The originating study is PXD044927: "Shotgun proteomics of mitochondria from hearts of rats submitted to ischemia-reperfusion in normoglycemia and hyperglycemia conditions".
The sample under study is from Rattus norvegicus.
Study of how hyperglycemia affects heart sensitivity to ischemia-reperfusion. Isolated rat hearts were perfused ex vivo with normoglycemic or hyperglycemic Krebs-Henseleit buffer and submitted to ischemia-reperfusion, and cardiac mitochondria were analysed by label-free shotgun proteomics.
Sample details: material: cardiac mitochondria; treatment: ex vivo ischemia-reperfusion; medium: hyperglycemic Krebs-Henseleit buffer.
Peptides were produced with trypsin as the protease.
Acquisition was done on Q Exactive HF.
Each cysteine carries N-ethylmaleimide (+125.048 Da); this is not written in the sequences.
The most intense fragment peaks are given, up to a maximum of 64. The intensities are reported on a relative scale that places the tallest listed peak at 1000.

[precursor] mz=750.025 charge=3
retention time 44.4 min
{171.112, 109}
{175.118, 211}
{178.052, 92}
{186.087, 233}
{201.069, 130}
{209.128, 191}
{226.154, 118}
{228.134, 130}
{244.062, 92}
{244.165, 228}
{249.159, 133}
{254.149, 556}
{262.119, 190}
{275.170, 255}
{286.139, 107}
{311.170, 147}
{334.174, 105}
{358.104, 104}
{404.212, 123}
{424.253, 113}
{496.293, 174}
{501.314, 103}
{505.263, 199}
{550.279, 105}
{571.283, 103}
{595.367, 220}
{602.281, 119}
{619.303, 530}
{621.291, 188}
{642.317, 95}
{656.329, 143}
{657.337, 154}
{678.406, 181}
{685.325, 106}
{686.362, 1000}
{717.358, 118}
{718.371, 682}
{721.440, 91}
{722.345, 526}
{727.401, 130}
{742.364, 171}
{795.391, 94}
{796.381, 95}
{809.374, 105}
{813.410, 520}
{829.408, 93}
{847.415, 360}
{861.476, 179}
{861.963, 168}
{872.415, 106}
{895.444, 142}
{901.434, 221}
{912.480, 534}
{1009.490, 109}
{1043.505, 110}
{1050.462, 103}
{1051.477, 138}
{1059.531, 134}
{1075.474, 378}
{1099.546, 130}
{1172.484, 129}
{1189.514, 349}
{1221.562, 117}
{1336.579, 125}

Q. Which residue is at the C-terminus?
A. Lysine, K.

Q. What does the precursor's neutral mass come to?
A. That works out to 2247.053 Da: (m/z − 1.00728) × 3.

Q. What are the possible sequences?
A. VKEQQEAVFNCEVNTEGAK
Probability correct: 99%
Other contenders: none close

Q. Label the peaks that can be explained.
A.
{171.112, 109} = int AV
{175.118, 211} = ?
{178.052, 92} = ?
{186.087, 233} = ?
{201.069, 130} = ?
{209.128, 191} = ?
{226.154, 118} = ?
{228.134, 130} = ?
{244.062, 92} = ?
{244.165, 228} = ?
{249.159, 133} = ?
{254.149, 556} = ?
{262.119, 190} = int FN
{275.170, 255} = y3
{286.139, 107} = ?
{311.170, 147} = ?
{334.174, 105} = ?
{358.104, 104} = int CE
{404.212, 123} = y4
{424.253, 113} = ?
{496.293, 174} = ?
{501.314, 103} = ?
{505.263, 199} = y5
{550.279, 105} = ?
{571.283, 103} = ?
{595.367, 220} = ?
{602.281, 119} = y6-NH3
{619.303, 530} = y6
{621.291, 188} = ?
{642.317, 95} = ?
{656.329, 143} = ?
{657.337, 154} = ?
{678.406, 181} = ?
{685.325, 106} = ?
{686.362, 1000} = ?
{717.358, 118} = ?
{718.371, 682} = y7
{721.440, 91} = ?
{722.345, 526} = ?
{727.401, 130} = ?
{742.364, 171} = b6
{795.391, 94} = b7-H2O
{796.381, 95} = b7-NH3
{809.374, 105} = y14-H2O++
{813.410, 520} = b7
{829.408, 93} = y8-H2O
{847.415, 360} = y8
{861.476, 179} = ?
{861.963, 168} = ?
{872.415, 106} = b14++
{895.444, 142} = b8-NH3
{901.434, 221} = ?
{912.480, 534} = b8
{1009.490, 109} = ?
{1043.505, 110} = ?
{1050.462, 103} = ?
{1051.477, 138} = b18++
{1059.531, 134} = b9
{1075.474, 378} = y9
{1099.546, 130} = ?
{1172.484, 129} = y10-NH3
{1189.514, 349} = y10
{1221.562, 117} = ?
{1336.579, 125} = y11

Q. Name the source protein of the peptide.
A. Titin (Ttn, A0A8I5ZUN3), residues 12976 to 12994; number of other genes with the same peptide: 1.

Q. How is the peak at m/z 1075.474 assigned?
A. m/z 1075.474 is due to y9, that is, the last 9 residues (CEVNTEGAK), charge 1+.